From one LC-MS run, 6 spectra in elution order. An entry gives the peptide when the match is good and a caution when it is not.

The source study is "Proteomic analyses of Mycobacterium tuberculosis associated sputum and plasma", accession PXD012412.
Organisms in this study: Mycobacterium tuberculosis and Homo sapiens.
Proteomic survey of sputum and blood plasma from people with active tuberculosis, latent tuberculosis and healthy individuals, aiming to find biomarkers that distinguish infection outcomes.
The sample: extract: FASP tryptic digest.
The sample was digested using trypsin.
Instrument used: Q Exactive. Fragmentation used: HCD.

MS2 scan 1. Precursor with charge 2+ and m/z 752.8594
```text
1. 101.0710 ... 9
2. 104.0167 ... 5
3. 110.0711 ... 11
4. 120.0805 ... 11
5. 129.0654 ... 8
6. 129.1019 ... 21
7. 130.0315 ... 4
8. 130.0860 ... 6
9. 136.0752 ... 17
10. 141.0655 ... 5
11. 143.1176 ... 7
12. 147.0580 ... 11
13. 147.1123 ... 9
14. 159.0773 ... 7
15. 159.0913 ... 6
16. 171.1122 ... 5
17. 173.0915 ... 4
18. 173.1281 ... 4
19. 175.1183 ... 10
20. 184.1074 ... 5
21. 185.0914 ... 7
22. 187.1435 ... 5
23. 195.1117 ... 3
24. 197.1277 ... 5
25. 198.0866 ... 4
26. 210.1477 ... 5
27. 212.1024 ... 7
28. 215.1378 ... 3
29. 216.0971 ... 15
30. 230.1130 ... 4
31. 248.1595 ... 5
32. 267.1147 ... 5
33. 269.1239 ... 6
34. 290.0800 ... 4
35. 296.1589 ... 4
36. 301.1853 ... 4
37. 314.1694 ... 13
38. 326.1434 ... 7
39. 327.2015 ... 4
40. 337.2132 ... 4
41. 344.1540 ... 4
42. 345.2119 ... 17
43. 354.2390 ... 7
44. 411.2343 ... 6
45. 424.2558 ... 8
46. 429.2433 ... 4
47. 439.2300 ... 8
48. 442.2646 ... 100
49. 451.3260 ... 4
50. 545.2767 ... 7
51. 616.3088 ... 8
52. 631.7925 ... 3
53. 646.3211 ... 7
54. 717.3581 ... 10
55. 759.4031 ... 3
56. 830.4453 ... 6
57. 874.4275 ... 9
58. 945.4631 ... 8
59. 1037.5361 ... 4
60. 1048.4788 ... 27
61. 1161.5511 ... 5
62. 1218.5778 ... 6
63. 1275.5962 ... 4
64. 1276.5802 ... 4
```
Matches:
1. GATGGLCDLTC(pam)PPTK (70%)
Matched peaks:
```text
1. 101.0710 ... 9 [a2]
2. 104.0167 ... 5 [?]
3. 110.0711 ... 11 [?]
4. 120.0805 ... 11 [?]
5. 129.0654 ... 8 [b2]
6. 129.1019 ... 21 [y1-H2O]
7. 130.0315 ... 4 [?]
8. 130.0860 ... 6 [y1-NH3]
9. 136.0752 ... 17 [?]
10. 141.0655 ... 5 [internal TG-H2O]
11. 143.1176 ... 7 [internal GL-CO]
12. 147.0580 ... 11 [?]
13. 147.1123 ... 9 [y1]
14. 159.0773 ... 7 [internal TG]
15. 159.0913 ... 6 [?]
16. 171.1122 ... 5 [internal GL]
17. 173.0915 ... 4 [internal AT]
18. 173.1281 ... 4 [?]
19. 175.1183 ... 10 [?]
20. 184.1074 ... 5 [?]
21. 185.0914 ... 7 [?]
22. 187.1435 ... 5 [internal LT-CO]
23. 195.1117 ... 3 [internal PP]
24. 197.1277 ... 5 [internal LT-H2O]
25. 198.0866 ... 4 [internal TGG-H2O]
26. 210.1477 ... 5 [?]
27. 212.1024 ... 7 [b3-H2O]
28. 215.1378 ... 3 [internal LT]
29. 216.0971 ... 15 [internal TGG]
30. 230.1130 ... 4 [b3]
31. 248.1595 ... 5 [y2]
32. 267.1147 ... 5 [?]
33. 269.1239 ... 6 [b4-H2O]
34. 290.0800 ... 4 [?]
35. 296.1589 ... 4 [internal PPT]
36. 301.1853 ... 4 [?]
37. 314.1694 ... 13 [?]
38. 326.1434 ... 7 [b5-H2O]
39. 327.2015 ... 4 [y3-H2O]
40. 337.2132 ... 4 [?]
41. 344.1540 ... 4 [b5]
42. 345.2119 ... 17 [y3]
43. 354.2390 ... 7 [?]
44. 411.2343 ... 6 [?]
45. 424.2558 ... 8 [y4-H2O]
46. 429.2433 ... 4 [?]
47. 439.2300 ... 8 [b6-H2O]
48. 442.2646 ... 100 [y4]
49. 451.3260 ... 4 [?]
50. 545.2767 ... 7 [?]
51. 616.3088 ... 8 [y5]
52. 631.7925 ... 3 [?]
53. 646.3211 ... 7 [?]
54. 717.3581 ... 10 [y6]
55. 759.4031 ... 3 [?]
56. 830.4453 ... 6 [y7]
57. 874.4275 ... 9 [?]
58. 945.4631 ... 8 [y8]
59. 1037.5361 ... 4 [?]
60. 1048.4788 ... 27 [y9]
61. 1161.5511 ... 5 [y10]
62. 1218.5778 ... 6 [y11]
63. 1275.5962 ... 4 [y12]
64. 1276.5802 ... 4 [?]
```

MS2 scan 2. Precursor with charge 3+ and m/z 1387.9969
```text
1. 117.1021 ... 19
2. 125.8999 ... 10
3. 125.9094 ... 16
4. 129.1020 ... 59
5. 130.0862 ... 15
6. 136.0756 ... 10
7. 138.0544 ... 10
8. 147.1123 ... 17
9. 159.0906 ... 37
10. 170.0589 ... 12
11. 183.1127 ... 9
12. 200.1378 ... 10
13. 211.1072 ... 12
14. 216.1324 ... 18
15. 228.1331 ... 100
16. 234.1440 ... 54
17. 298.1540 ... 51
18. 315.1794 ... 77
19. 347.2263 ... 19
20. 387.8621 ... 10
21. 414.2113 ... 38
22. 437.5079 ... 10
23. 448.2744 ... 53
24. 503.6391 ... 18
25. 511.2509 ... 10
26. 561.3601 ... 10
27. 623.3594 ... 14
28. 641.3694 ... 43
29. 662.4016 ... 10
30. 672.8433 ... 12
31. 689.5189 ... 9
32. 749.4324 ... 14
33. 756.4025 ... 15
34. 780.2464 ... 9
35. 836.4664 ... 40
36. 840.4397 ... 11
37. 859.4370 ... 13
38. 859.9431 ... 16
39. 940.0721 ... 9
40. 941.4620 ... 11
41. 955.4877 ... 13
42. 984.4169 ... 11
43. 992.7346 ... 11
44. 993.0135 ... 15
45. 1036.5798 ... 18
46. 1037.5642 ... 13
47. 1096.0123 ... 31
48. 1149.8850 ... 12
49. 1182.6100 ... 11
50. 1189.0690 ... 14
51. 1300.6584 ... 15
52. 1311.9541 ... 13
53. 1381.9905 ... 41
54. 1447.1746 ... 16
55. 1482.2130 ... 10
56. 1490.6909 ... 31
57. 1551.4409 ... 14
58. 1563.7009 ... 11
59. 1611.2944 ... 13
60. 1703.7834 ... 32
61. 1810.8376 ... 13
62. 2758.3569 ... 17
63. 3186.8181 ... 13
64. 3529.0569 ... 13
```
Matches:
1. VQWKVDNALQSGN(deam)SQESVTEQDSKDSTYSLSSTLTLSK (50%)
2. VQWKVDNALQSGNSQ(deam)ESVTEQDSKDSTYSLSSTLTLSK (35%)
The doubt is over which residue is modified.
Matched peaks, taking the likeliest candidate:
```text
1. 117.1021 ... 19 [?]
2. 125.8999 ... 10 [?]
3. 125.9094 ... 16 [?]
4. 129.1020 ... 59 [y1-H2O]
5. 130.0862 ... 15 [y1-NH3]
6. 136.0756 ... 10 [imm(Y)]
7. 138.0544 ... 10 [?]
8. 147.1123 ... 17 [y1]
9. 159.0906 ... 37 [imm(W)]
10. 170.0589 ... 12 [?]
11. 183.1127 ... 9 [?]
12. 200.1378 ... 10 [a2]
13. 211.1072 ... 12 [b2-NH3]
14. 216.1324 ... 18 [y2-H2O]
15. 228.1331 ... 100 [b2]
16. 234.1440 ... 54 [y2]
17. 298.1540 ... 51 [?]
18. 315.1794 ... 77 [internal WK]
19. 347.2263 ... 19 [y3]
20. 387.8621 ... 10 [?]
21. 414.2113 ... 38 [b3]
22. 437.5079 ... 10 [?]
23. 448.2744 ... 53 [y4]
24. 503.6391 ... 18 [?]
25. 511.2509 ... 10 [?]
26. 561.3601 ... 10 [y5]
27. 623.3594 ... 14 [b5-H2O]
28. 641.3694 ... 43 [b5]
29. 662.4016 ... 10 [y6]
30. 672.8433 ... 12 [?]
31. 689.5189 ... 9 [?]
32. 749.4324 ... 14 [y7]
33. 756.4025 ... 15 [b6]
34. 780.2464 ... 9 [?]
35. 836.4664 ... 40 [y8]
36. 840.4397 ... 11 [?]
37. 859.4370 ... 13 [y16²⁺]
38. 859.9431 ... 16 [y16²⁺+i]
39. 940.0721 ... 9 [?]
40. 941.4620 ... 11 [b8]
41. 955.4877 ... 13 [?]
42. 984.4169 ... 11 [?]
43. 992.7346 ... 11 [?]
44. 993.0135 ... 15 [?]
45. 1036.5798 ... 18 [y10]
46. 1037.5642 ... 13 [?]
47. 1096.0123 ... 31 [y20²⁺]
48. 1149.8850 ... 12 [?]
49. 1182.6100 ... 11 [b10]
50. 1189.0690 ... 14 [y22²⁺]
51. 1300.6584 ... 15 [?]
52. 1311.9541 ... 13 [?]
53. 1381.9905 ... 41 [precursor-H2O³⁺]
54. 1447.1746 ... 16 [y27²⁺]
55. 1482.2130 ... 10 [?]
56. 1490.6909 ... 31 [y28²⁺]
57. 1551.4409 ... 14 [?]
58. 1563.7009 ... 11 [b28²⁺]
59. 1611.2944 ... 13 [?]
60. 1703.7834 ... 32 [y32²⁺]
61. 1810.8376 ... 13 [y34²⁺]
62. 2758.3569 ... 17 [?]
63. 3186.8181 ... 13 [?]
64. 3529.0569 ... 13 [?]
```

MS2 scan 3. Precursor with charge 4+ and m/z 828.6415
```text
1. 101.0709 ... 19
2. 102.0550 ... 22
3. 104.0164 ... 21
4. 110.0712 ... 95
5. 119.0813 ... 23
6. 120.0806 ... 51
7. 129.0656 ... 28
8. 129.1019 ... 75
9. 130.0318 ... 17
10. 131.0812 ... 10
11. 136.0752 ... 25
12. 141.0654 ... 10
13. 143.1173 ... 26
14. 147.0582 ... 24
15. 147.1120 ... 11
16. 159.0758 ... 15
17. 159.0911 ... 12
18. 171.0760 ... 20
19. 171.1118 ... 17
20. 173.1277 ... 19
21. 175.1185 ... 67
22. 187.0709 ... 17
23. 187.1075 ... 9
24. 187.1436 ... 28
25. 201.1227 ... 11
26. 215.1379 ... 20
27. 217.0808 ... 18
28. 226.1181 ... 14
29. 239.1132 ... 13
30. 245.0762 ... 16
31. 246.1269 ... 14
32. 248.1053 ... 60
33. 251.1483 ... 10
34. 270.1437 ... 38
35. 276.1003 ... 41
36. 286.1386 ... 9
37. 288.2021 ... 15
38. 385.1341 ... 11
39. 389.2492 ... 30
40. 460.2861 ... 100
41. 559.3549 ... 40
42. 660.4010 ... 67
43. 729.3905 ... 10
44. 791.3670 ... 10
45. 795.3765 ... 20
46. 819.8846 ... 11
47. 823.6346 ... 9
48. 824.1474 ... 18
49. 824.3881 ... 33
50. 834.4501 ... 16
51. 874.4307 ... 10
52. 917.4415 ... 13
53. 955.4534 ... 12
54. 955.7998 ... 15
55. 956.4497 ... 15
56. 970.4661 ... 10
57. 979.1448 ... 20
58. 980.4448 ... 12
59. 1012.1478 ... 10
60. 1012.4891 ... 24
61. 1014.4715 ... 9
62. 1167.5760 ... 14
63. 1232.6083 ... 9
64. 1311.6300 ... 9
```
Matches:
1. TC(pam)VADESAENCDKSLHTLFGDKLCTVATLR (40%)
Matched peaks:
```text
1. 101.0709 ... 19 [?]
2. 102.0550 ... 22 [imm(E)]
3. 104.0164 ... 21 [?]
4. 110.0712 ... 95 [imm(H)]
5. 119.0813 ... 23 [?]
6. 120.0806 ... 51 [imm(F)]
7. 129.0656 ... 28 [?]
8. 129.1019 ... 75 [?]
9. 130.0318 ... 17 [?]
10. 131.0812 ... 10 [internal SA-CO]
11. 136.0752 ... 25 [?]
12. 141.0654 ... 10 [internal SA-H2O]
13. 143.1173 ... 26 [internal VA-CO]
14. 147.0582 ... 24 [?]
15. 147.1120 ... 11 [?]
16. 159.0758 ... 15 [internal SA]
17. 159.0911 ... 12 [?]
18. 171.0760 ... 20 [?]
19. 171.1118 ... 17 [internal VA]
20. 173.1277 ... 19 [internal SL-CO]
21. 175.1185 ... 67 [y1]
22. 187.0709 ... 17 [internal AD]
23. 187.1075 ... 9 [?]
24. 187.1436 ... 28 [internal TL-CO]
25. 201.1227 ... 11 [internal SL]
26. 215.1379 ... 20 [internal TL]
27. 217.0808 ... 18 [internal ES]
28. 226.1181 ... 14 [?]
29. 239.1132 ... 13 [internal HT]
30. 245.0762 ... 16 [internal DE]
31. 246.1269 ... 14 [?]
32. 248.1053 ... 60 [a2]
33. 251.1483 ... 10 [internal LH]
34. 270.1437 ... 38 [?]
35. 276.1003 ... 41 [b2]
36. 286.1386 ... 9 [internal VAD]
37. 288.2021 ... 15 [y2]
38. 385.1341 ... 11 [?]
39. 389.2492 ... 30 [y3]
40. 460.2861 ... 100 [y4]
41. 559.3549 ... 40 [y5]
42. 660.4010 ... 67 [y6]
43. 729.3905 ... 10 [?]
44. 791.3670 ... 10 [?]
45. 795.3765 ... 20 [?]
46. 819.8846 ... 11 [?]
47. 823.6346 ... 9 [?]
48. 824.1474 ... 18 [precursor-H2O⁴⁺]
49. 824.3881 ... 33 [precursor-NH3⁴⁺]
50. 834.4501 ... 16 [?]
51. 874.4307 ... 10 [?]
52. 917.4415 ... 13 [?]
53. 955.4534 ... 12 [?]
54. 955.7998 ... 15 [?]
55. 956.4497 ... 15 [?]
56. 970.4661 ... 10 [?]
57. 979.1448 ... 20 [?]
58. 980.4448 ... 12 [?]
59. 1012.1478 ... 10 [?]
60. 1012.4891 ... 24 [?]
61. 1014.4715 ... 9 [?]
62. 1167.5760 ... 14 [?]
63. 1232.6083 ... 9 [y22²⁺]
64. 1311.6300 ... 9 [?]
```

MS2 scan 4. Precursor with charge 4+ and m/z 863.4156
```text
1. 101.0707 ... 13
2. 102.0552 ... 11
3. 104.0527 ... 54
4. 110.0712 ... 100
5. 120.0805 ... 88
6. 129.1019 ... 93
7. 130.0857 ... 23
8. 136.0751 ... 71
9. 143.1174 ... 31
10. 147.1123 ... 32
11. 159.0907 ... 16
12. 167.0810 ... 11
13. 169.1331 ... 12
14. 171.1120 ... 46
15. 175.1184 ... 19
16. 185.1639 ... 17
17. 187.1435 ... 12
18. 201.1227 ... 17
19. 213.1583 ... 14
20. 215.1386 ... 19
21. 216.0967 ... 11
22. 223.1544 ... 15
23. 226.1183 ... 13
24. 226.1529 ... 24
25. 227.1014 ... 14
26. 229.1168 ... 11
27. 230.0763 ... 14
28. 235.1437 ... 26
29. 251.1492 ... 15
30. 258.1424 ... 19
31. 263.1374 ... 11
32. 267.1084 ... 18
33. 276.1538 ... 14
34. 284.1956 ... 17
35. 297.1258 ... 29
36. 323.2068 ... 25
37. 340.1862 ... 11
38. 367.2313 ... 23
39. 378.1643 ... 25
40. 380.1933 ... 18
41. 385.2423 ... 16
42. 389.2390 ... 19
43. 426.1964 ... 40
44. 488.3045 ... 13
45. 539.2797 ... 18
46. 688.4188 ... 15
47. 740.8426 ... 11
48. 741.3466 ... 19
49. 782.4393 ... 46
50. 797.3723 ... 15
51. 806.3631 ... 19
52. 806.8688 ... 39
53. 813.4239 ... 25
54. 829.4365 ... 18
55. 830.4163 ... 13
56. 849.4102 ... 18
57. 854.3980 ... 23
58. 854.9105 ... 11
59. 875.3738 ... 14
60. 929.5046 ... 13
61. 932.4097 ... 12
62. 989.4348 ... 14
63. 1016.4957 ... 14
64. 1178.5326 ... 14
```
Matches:
1. VYDLHGSCSYVLAQVCHPKPGDEDFSIVLEK at M+2 (85%)
Modifications: none
Molecular formula: C154H234N38O48S2
Monoisotopic mass: 3447.6479 Da
Matched peaks:
```text
1. 101.0707 ... 13 [imm(Q)]
2. 102.0552 ... 11 [imm(E)]
3. 104.0527 ... 54 [?]
4. 110.0712 ... 100 [imm(H)]
5. 120.0805 ... 88 [imm(F)]
6. 129.1019 ... 93 [y1-H2O]
7. 130.0857 ... 23 [y1-NH3]
8. 136.0751 ... 71 [imm(Y)]
9. 143.1174 ... 31 [?]
10. 147.1123 ... 32 [y1]
11. 159.0907 ... 16 [?]
12. 167.0810 ... 11 [?]
13. 169.1331 ... 12 [?]
14. 171.1120 ... 46 [?]
15. 175.1184 ... 19 [?]
16. 185.1639 ... 17 [?]
17. 187.1435 ... 12 [?]
18. 201.1227 ... 17 [?]
19. 213.1583 ... 14 [?]
20. 215.1386 ... 19 [?]
21. 216.0967 ... 11 [?]
22. 223.1544 ... 15 [?]
23. 226.1183 ... 13 [?]
24. 226.1529 ... 24 [?]
25. 227.1014 ... 14 [?]
26. 229.1168 ... 11 [?]
27. 230.0763 ... 14 [?]
28. 235.1437 ... 26 [a2]
29. 251.1492 ... 15 [?]
30. 258.1424 ... 19 [y2-H2O]
31. 263.1374 ... 11 [b2]
32. 267.1084 ... 18 [?]
33. 276.1538 ... 14 [y2]
34. 284.1956 ... 17 [internal VLA]
35. 297.1258 ... 29 [?]
36. 323.2068 ... 25 [internal PKP]
37. 340.1862 ... 11 [?]
38. 367.2313 ... 23 [?]
39. 378.1643 ... 25 [b3]
40. 380.1933 ... 18 [?]
41. 385.2423 ... 16 [?]
42. 389.2390 ... 19 [y3]
43. 426.1964 ... 40 [?]
44. 488.3045 ... 13 [y4]
45. 539.2797 ... 18 [?]
46. 688.4188 ... 15 [y6]
47. 740.8426 ... 11 [?]
48. 741.3466 ... 19 [?]
49. 782.4393 ... 46 [?]
50. 797.3723 ... 15 [?]
51. 806.3631 ... 19 [?]
52. 806.8688 ... 39 [?]
53. 813.4239 ... 25 [?]
54. 829.4365 ... 18 [?]
55. 830.4163 ... 13 [?]
56. 849.4102 ... 18 [?]
57. 854.3980 ... 23 [?]
58. 854.9105 ... 11 [?]
59. 875.3738 ... 14 [b8]
60. 929.5046 ... 13 [?]
61. 932.4097 ... 12 [?]
62. 989.4348 ... 14 [?]
63. 1016.4957 ... 14 [?]
64. 1178.5326 ... 14 [?]
```

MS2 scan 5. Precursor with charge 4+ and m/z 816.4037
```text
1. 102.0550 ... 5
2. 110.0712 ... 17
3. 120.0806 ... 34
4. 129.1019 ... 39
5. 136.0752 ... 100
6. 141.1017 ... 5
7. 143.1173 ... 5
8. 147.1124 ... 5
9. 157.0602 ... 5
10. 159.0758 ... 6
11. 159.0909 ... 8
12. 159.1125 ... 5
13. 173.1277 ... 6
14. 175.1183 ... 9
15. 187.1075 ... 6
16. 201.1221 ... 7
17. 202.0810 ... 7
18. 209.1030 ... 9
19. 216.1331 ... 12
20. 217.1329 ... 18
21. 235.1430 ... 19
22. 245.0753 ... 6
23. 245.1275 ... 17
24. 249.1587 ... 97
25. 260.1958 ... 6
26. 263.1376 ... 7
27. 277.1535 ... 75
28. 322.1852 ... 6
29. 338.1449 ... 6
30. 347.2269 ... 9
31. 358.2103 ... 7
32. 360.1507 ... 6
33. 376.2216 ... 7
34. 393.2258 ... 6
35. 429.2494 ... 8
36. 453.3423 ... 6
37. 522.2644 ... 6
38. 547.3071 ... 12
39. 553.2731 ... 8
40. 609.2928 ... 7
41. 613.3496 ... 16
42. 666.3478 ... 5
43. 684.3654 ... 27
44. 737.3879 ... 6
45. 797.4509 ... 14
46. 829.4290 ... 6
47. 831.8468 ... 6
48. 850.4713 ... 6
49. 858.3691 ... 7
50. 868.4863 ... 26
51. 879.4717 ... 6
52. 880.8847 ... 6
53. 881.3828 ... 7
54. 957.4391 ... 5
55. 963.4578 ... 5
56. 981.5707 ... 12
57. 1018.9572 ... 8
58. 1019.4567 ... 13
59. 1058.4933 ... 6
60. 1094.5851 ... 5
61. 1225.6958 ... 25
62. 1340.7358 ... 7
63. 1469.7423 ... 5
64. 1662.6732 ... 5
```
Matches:
1. IYVSDDGKAHFSISNSAEDPFIAIHAESKL at M+1 (80%)
2. IYVSDDGKAHFSISN(deam)SAEDPFIAIHAESKL (5%)
A deamidated peptide is hard to tell from a heavier isotope of the unmodified one.
Matched peaks, taking the likeliest candidate:
```text
1. 102.0550 ... 5 [imm(E)]
2. 110.0712 ... 17 [imm(H)]
3. 120.0806 ... 34 [imm(F)]
4. 129.1019 ... 39 [?]
5. 136.0752 ... 100 [imm(Y)]
6. 141.1017 ... 5 [?]
7. 143.1173 ... 5 [?]
8. 147.1124 ... 5 [?]
9. 157.0602 ... 5 [?]
10. 159.0758 ... 6 [internal SA]
11. 159.0909 ... 8 [?]
12. 159.1125 ... 5 [internal VS-CO]
13. 173.1277 ... 6 [internal SI-CO]
14. 175.1183 ... 9 [?]
15. 187.1075 ... 6 [internal VS]
16. 201.1221 ... 7 [internal SI]
17. 202.0810 ... 7 [internal SN]
18. 209.1030 ... 9 [internal AH]
19. 216.1331 ... 12 [internal SK]
20. 217.1329 ... 18 [internal PF-CO]
21. 235.1430 ... 19 [internal YV-CO]
22. 245.0753 ... 6 [internal ED]
23. 245.1275 ... 17 [internal PF]
24. 249.1587 ... 97 [a2]
25. 260.1958 ... 6 [y2]
26. 263.1376 ... 7 [internal YV]
27. 277.1535 ... 75 [b2]
28. 322.1852 ... 6 [internal AIH]
29. 338.1449 ... 6 [internal HAE]
30. 347.2269 ... 9 [y3]
31. 358.2103 ... 7 [b3-H2O]
32. 360.1507 ... 6 [internal SNSA]
33. 376.2216 ... 7 [b3]
34. 393.2258 ... 6 [internal AIHA]
35. 429.2494 ... 8 [internal PFIA]
36. 453.3423 ... 6 [?]
37. 522.2644 ... 6 [?]
38. 547.3071 ... 12 [y5]
39. 553.2731 ... 8 [?]
40. 609.2928 ... 7 [?]
41. 613.3496 ... 16 [y11²⁺]
42. 666.3478 ... 5 [?]
43. 684.3654 ... 27 [y6]
44. 737.3879 ... 6 [?]
45. 797.4509 ... 14 [y7]
46. 829.4290 ... 6 [?]
47. 831.8468 ... 6 [?]
48. 850.4713 ... 6 [y8-H2O]
49. 858.3691 ... 7 [?]
50. 868.4863 ... 26 [y8]
51. 879.4717 ... 6 [?]
52. 880.8847 ... 6 [?]
53. 881.3828 ... 7 [?]
54. 957.4391 ... 5 [?]
55. 963.4578 ... 5 [?]
56. 981.5707 ... 12 [y9]
57. 1018.9572 ... 8 [b19²⁺]
58. 1019.4567 ... 13 [b19²⁺+i]
59. 1058.4933 ... 6 [?]
60. 1094.5851 ... 5 [?]
61. 1225.6958 ... 25 [y11]
62. 1340.7358 ... 7 [?]
63. 1469.7423 ... 5 [?]
64. 1662.6732 ... 5 [?]
```

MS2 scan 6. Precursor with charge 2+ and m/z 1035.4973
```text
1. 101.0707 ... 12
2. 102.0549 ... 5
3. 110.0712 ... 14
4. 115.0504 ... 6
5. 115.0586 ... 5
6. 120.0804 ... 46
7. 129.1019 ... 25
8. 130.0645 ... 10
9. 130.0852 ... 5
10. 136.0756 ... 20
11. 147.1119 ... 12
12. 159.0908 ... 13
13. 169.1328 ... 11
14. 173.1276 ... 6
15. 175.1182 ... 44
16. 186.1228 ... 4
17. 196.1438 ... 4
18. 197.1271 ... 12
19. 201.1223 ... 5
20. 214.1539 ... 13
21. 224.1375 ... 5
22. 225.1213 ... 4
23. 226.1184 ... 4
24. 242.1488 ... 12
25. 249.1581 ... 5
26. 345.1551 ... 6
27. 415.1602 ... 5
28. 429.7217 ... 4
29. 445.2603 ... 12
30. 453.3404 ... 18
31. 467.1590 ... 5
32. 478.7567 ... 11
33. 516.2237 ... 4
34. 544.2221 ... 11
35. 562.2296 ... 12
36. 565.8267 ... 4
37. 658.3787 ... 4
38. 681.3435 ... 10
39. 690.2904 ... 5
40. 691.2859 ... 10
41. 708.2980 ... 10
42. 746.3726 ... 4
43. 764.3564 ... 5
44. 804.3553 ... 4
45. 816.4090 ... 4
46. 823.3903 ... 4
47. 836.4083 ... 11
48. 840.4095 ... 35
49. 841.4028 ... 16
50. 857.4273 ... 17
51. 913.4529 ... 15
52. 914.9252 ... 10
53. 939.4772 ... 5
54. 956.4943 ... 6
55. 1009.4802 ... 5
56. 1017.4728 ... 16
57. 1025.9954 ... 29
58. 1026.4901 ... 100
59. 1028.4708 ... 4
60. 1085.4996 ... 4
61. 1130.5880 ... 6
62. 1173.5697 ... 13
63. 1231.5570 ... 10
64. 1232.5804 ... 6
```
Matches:
1. QLCSFEIYEVPWENRR at M+1 (90%)
Modifications: none
Molecular formula: C93H137N25O27S
Monoisotopic mass: 2067.9836 Da
Matched peaks:
```text
1. 101.0707 ... 12 [a1]
2. 102.0549 ... 5 [imm(E)]
3. 110.0712 ... 14 [?]
4. 115.0504 ... 6 [?]
5. 115.0586 ... 5 [?]
6. 120.0804 ... 46 [imm(F)]
7. 129.1019 ... 25 [?]
8. 130.0645 ... 10 [?]
9. 130.0852 ... 5 [?]
10. 136.0756 ... 20 [imm(Y)]
11. 147.1119 ... 12 [?]
12. 159.0908 ... 13 [imm(W)]
13. 169.1328 ... 11 [internal VP-CO]
14. 173.1276 ... 6 [?]
15. 175.1182 ... 44 [y1]
16. 186.1228 ... 4 [?]
17. 196.1438 ... 4 [?]
18. 197.1271 ... 12 [internal VP]
19. 201.1223 ... 5 [?]
20. 214.1539 ... 13 [a2]
21. 224.1375 ... 5 [b2-H2O]
22. 225.1213 ... 4 [b2-NH3]
23. 226.1184 ... 4 [?]
24. 242.1488 ... 12 [b2]
25. 249.1581 ... 5 [?]
26. 345.1551 ... 6 [b3]
27. 415.1602 ... 5 [b4-NH3]
28. 429.7217 ... 4 [?]
29. 445.2603 ... 12 [y3]
30. 453.3404 ... 18 [?]
31. 467.1590 ... 5 [internal CSFE]
32. 478.7567 ... 11 [?]
33. 516.2237 ... 4 [?]
34. 544.2221 ... 11 [?]
35. 562.2296 ... 12 [b5-NH3]
36. 565.8267 ... 4 [?]
37. 658.3787 ... 4 [?]
38. 681.3435 ... 10 [y10²⁺]
39. 690.2904 ... 5 [b6-H2O]
40. 691.2859 ... 10 [?]
41. 708.2980 ... 10 [b6]
42. 746.3726 ... 4 [?]
43. 764.3564 ... 5 [?]
44. 804.3553 ... 4 [b7-NH3]
45. 816.4090 ... 4 [?]
46. 823.3903 ... 4 [?]
47. 836.4083 ... 11 [?]
48. 840.4095 ... 35 [y6-NH3]
49. 841.4028 ... 16 [?]
50. 857.4273 ... 17 [y6]
51. 913.4529 ... 15 [?]
52. 914.9252 ... 10 [?]
53. 939.4772 ... 5 [y7-NH3]
54. 956.4943 ... 6 [y7]
55. 1009.4802 ... 5 [?]
56. 1017.4728 ... 16 [?]
57. 1025.9954 ... 29 [precursor-H2O²⁺]
58. 1026.4901 ... 100 [precursor-NH3²⁺]
59. 1028.4708 ... 4 [?]
60. 1085.4996 ... 4 [?]
61. 1130.5880 ... 6 [?]
62. 1173.5697 ... 13 [?]
63. 1231.5570 ... 10 [y9-NH3]
64. 1232.5804 ... 6 [?]
```